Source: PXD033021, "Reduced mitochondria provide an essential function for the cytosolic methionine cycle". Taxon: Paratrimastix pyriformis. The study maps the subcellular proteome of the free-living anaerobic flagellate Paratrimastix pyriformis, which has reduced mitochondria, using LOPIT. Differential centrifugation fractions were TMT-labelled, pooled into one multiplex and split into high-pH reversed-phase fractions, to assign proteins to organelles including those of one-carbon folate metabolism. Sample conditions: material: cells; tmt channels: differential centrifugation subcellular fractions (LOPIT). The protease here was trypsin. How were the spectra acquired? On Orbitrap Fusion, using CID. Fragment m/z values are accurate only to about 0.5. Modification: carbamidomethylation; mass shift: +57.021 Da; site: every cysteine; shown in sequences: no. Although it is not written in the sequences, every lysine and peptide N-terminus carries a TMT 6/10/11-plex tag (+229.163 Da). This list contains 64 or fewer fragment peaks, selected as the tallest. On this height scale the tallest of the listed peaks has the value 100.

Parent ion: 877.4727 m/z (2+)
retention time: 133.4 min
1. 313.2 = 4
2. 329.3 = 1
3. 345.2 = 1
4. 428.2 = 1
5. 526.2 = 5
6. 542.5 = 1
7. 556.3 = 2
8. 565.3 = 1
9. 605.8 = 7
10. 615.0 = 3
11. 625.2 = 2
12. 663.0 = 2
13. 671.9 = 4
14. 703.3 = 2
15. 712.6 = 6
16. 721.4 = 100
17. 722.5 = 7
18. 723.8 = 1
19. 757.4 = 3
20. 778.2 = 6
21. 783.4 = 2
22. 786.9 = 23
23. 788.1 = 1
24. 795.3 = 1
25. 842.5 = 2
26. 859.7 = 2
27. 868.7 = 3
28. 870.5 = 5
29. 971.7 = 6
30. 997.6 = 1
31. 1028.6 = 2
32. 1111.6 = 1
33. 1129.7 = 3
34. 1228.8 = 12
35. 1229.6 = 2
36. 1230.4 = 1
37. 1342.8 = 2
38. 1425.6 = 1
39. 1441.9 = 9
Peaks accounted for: 313.2 y2; 526.2 y4; 783.4 y7; 757.4 b5; 870.5 b6; 971.7 b7; 1028.6 b8; 1129.7 b9; 1228.8 b10; 1342.8 b11; 1441.9 b12; 842.5 a6; 868.7 precursor-H2O++; 1229.6 b10 iso1
Proposed peptides: {"VVNTNITGTVNVMY": "firm, 99%"}
Modified residues: only the fixed ones
Calculated mass: 1752.9283 Da
Matched intensity: 25%
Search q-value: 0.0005
From protein: 40S ribosomal protein S18 (PAPYR_10026, A0ABQ8U6V7)
Residues: 71-84
Species: Paratrimastix pyriformis
Stretches of unproven order: V1-N5, M13-Y14